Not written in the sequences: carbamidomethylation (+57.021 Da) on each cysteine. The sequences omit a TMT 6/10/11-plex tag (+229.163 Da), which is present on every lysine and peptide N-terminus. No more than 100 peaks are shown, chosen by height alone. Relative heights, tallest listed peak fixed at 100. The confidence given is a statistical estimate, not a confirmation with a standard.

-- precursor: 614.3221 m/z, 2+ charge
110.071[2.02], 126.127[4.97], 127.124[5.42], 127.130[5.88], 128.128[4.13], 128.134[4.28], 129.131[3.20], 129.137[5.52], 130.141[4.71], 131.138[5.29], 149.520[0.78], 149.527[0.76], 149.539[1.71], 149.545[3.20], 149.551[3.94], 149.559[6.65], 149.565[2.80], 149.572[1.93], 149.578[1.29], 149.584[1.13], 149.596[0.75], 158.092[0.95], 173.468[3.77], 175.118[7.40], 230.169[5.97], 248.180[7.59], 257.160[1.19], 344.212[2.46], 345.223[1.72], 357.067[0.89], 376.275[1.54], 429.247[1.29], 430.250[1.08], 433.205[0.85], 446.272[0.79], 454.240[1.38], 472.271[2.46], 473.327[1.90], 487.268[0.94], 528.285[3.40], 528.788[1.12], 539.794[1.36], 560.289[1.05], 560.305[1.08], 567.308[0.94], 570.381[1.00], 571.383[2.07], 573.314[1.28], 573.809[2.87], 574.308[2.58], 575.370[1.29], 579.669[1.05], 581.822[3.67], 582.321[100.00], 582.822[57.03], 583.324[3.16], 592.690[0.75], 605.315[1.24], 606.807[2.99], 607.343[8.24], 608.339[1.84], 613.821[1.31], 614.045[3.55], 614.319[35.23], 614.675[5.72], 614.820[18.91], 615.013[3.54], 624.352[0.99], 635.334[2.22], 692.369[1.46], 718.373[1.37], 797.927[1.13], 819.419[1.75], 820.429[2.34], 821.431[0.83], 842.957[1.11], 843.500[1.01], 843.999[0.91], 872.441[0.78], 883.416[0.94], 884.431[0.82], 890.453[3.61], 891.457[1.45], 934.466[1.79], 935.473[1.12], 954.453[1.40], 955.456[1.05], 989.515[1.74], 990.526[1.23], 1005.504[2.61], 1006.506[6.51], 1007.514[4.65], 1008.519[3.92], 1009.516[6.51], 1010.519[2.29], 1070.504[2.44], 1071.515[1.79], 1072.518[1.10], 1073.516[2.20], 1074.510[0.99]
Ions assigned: {"126.127": "reporter ion", "127.124": "reporter ion", "127.130": "reporter ion", "128.128": "reporter ion", "128.134": "reporter ion", "129.131": "reporter ion", "129.137": "reporter ion", "130.141": "reporter ion", "131.138": "reporter ion", "158.092": "y1-NH3", "175.118": "y1", "230.169": "tag ion", "257.160": "y2-NH3", "344.212": "b1", "345.223": "y3", "429.247": "y4-NH3", "446.272": "y4", "472.271": "b2", "582.321": "prec-CH4SO^2", "582.822": "prec-CH4SO^2+i", "583.324": "prec-CH4SO^2+2i", "605.315": "prec-H2O^2", "607.343": "a3", "614.319": "prec^2", "614.820": "prec^2+i", "635.334": "b3", "692.369": "y6-CH4SO", "718.373": "b4-CH4SO", "819.419": "b5-CH4SO", "820.429": "y7-CH4SO", "821.431": "y7-CH4SO+i", "883.416": "b5", "884.431": "y7", "890.453": "b6-CH4SO", "891.457": "b6-CH4SO+i", "954.453": "b6", "955.456": "b6+i"}
What it could be:
#1 NQYM(+15.99)TAVR: fairly high, 90%
Modified residues: oxidation on M4 | Elemental formula: C49[13C]4H87N14[15N]O16S | Theoretical neutral mass: 1226.6280 Da | Error: +1.3 ppm | Intensity explained: 69% | Bonds covered: 7 of 7 | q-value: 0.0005 | From protein: Tetratricopeptide repeat and J domain-containing co-chaperone DNJ1 (CTHT_0048310, G0SAZ2) | Position in protein: 270-277 | Organism: Chaetomium thermophilum | Measured neutral mass: 1226.630 Da

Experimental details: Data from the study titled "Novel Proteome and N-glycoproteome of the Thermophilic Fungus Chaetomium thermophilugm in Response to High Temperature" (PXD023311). The sample was obtained from Thermochaetoides thermophila. Sample details: strain: CGMCC 3.17990; material: mycelium; medium: CCM medium; time: 3 days growth; temperature: 30, 50 and 55 °C mixed in one TMT set; fraction: 8. Proteolysis was carried out with trypsin. MS2 spectra: HCD, acquired on Q Exactive Plus.